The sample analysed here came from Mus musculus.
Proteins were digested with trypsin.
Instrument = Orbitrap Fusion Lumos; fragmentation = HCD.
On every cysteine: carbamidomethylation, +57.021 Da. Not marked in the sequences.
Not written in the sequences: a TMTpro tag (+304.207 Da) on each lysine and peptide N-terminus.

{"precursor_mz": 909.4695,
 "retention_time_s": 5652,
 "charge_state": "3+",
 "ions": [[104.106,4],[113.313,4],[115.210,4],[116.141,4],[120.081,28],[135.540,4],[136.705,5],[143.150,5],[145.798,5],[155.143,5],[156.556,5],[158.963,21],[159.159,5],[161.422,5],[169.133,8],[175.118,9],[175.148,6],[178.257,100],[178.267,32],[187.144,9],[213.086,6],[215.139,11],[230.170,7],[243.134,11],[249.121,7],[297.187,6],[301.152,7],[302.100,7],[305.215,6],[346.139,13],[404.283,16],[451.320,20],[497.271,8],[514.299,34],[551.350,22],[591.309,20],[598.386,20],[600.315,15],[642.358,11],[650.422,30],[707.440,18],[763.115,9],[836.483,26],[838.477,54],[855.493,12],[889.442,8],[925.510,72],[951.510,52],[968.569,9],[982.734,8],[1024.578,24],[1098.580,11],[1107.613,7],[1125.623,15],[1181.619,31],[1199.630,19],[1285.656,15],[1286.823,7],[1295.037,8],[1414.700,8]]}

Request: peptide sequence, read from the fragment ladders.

The neutral mass of the precursor (m/z 909.4695, 3+) is 2725.387 Da.

Take water plus a proton (19.018) as the start and read the y series from the C-terminus:
y1 175.118: +156.100 = R
y 514.299: +339.181 = a gap that this step does not resolve
y 642.358: +128.059 = Q
y 838.477: +196.119 = possibly P + V (order not shown)
y 925.510: +87.033 = S
y 1024.578: +99.068 = V
y 1125.623: +101.045 = T
y 1285.656: +160.033 = C(+57.02)
y 1414.700: +129.044 = E
Difference between MH+ and the last y ion: 1311.69 = a gap that this step does not resolve

b series, N-terminal end first, starting from the mass of a proton (1.007):
b1 404.283: +403.276 = V with the terminal +304.21
b2 551.350: +147.067 = F
b3 650.422: +99.072 = V
b4 707.440: +57.018 = G
b5 836.483: +129.043 = E
b6 951.510: +115.027 = D
b7 1098.580: +147.070 = F
b8 1199.630: +101.050 = T

Joining the ladders at b 1199.630 and y 1414.700: 113.07 = L/I

That gives VFVGEDFTLECTVS[gap 196.119]Q[gap 339.181]R; these steps do not settle the rest. Leu and Ile weigh the same, so both are written L.

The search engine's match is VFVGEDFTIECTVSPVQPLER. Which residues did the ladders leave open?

196.119: PV, 196.121 by calculation
339.181: PLE, 339.179 by calculation
The peptide's calculated mass is 2725.396 Da.

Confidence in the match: highly likely
Peak annotations:
  175.12 y1
  514.30 y4
  642.36 y5
  838.48 y7
  925.51 y8
  1024.58 y9
  1125.62 y10
  1285.66 y11
  1414.70 y12
  404.28 b1
  551.35 b2
  650.42 b3
  707.44 b4
  836.48 b5
  951.51 b6
  1098.58 b7
  1199.63 b8
  497.27 y4-NH3
  1107.61 y10-H2O
  1181.62 b8-H2O
  187.14 int(TI-CO)
  215.14 int(TI)
  243.13 int(IE)
  249.12 int(FT)
  302.10 int(GED)
  120.08 immonium F
  305.22 intact tag